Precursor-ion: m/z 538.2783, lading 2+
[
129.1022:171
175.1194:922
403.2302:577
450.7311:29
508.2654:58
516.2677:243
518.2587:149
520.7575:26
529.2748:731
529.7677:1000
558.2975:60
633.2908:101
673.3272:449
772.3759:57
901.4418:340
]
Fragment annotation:
175.1194,y1
403.2302,y3
518.2587,y4
633.2908,y5
558.2975,b5
673.3272,b6
901.4418,b8
450.7311,y7-NH3^2+
529.2748,prec-H2O^2+
529.7677,prec-NH3^2+
Peptide: GTKRDDVER
How sure: very strong, 99%
Modifications: none
Calculated mass: 1074.5418 Da
Precursor mass error: +0.2 ppm
Intensity explained: 89%
Backbone bonds with an ion: 4 of 8
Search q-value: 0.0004
Measured neutral mass: 1074.542 Da

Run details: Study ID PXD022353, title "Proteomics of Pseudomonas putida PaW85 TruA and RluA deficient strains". Organism of origin: Pseudomonas putida KT2440. Sample conditions: strain: PaW85 (KT2440 isogenic); material: whole cells; genotype: truA deletion; medium: M9 glucose + casamino acids; time: mid-log phase. Enzyme: trypsin. Instrument = LTQ Orbitrap XL.